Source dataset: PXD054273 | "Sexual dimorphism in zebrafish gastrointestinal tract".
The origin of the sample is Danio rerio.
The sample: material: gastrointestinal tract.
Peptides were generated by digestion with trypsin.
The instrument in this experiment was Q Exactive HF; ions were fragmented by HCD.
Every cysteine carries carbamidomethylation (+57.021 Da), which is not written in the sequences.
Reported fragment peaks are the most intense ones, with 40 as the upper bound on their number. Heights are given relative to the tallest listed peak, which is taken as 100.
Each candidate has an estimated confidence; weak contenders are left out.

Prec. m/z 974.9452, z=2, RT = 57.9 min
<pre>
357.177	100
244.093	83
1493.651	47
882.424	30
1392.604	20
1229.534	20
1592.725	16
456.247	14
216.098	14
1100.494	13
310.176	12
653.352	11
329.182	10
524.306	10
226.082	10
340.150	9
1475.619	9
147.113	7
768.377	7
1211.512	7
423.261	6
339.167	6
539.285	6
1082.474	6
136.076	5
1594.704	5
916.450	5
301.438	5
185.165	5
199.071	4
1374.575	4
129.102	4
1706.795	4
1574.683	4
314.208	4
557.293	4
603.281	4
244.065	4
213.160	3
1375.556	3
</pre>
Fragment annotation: 147.113 y1 +K; 310.176 y2 +Y; 423.261 y3 +L; 524.306 y4 +T; 653.352 y5 +E; 768.377 y6 +D; 882.424 y7 +N; 1100.494 y8 +W[+31.9898]; 1229.534 y9 +E; 1392.604 y10 +Y; 1493.651 y11 +T; 1592.725 y12 +V; 244.093 b2 +NE; 357.177 b3 +L; 456.247 b4 +V; 557.293 b5 +T; 129.102 y1-H2O; 1082.474 y8-H2O; 1211.512 y9-H2O; 1374.575 y10-H2O; 226.082 b2-H2O; 339.167 b3-H2O; 340.150 b3-NH3; 539.285 b5-H2O; 216.098 a2; 329.182 a3; 185.165 internal-LV-CO; 213.160 internal-LV; 314.208 internal-LVT; 136.076 imm Y
Proposed peptide: NELVTYEW[+31.9898]NDETLYK
Certainty: 0.90
Monoisotopic mass: 1947.8738 Da | Precursor mass error: +1.0 ppm | Cleavages seen: 13 of 14 | Protein: Chitinase, acidic.3 isoform X1 (chia.3, A0AC58GPZ0) | Location: 64-78 | Protein's organism: Danio rerio | Measured neutral mass: 1947.876 Da | Order not fixed by the main ion series: N1-E2